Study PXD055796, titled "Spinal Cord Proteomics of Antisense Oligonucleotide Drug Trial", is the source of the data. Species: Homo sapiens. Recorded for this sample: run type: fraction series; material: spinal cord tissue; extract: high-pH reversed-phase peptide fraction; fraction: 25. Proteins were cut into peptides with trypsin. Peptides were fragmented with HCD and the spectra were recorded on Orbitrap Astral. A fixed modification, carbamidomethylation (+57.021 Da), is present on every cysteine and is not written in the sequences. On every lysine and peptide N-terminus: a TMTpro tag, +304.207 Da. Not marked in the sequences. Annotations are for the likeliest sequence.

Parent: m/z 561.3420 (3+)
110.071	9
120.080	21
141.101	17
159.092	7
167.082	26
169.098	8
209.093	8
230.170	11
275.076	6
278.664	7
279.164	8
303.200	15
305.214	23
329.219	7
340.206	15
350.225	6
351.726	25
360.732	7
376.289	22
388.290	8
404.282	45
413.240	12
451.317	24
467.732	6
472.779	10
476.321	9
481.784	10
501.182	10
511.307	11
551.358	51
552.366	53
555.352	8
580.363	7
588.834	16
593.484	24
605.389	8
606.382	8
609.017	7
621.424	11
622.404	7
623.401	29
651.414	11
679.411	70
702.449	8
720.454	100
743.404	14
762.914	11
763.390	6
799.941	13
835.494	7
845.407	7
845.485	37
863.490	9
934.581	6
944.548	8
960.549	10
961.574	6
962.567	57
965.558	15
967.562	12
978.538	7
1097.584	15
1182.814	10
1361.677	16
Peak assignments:
| m/z | ion |
|---|---|
| 451.317 | y1 |
| 552.366 | y2 |
| 623.401 | y3 |
| 720.454 | y4 |
| 360.732 | y4^2+ |
| 404.282 | b1 |
| 551.358 | b2 |
| 679.411 | b3 |
| 863.490 | b5 |
| 962.567 | b6 |
| 605.389 | y3-H2O |
| 606.382 | y3-NH3 |
| 303.200 | y3-H2O^2+ |
| 702.449 | y4-H2O |
| 351.726 | y4-H2O^2+ |
| 845.485 | b5-H2O |
| 944.548 | b6-H2O |
| 376.289 | a1 |
| 651.414 | a3 |
| 835.494 | a5 |
| 141.101 | int. PA-CO |
| 169.098 | int. PA |
| 120.080 | imm(F) |
| 305.214 | intact tag |
Peptide matches:
#1 VFQPSVPATK (99%)
Formula: C66[13C]14H130N14[15N]4O20
Precursor error: -1.1 ppm
Share of listed intensity explained: 61%
Source protein: RalBP1-associated Eps domain-containing protein 2 (REPS2, Q8NFH8)
Protein positions: 499-508
Taxon: Homo sapiens
Residues the ladder does not order: P4-S5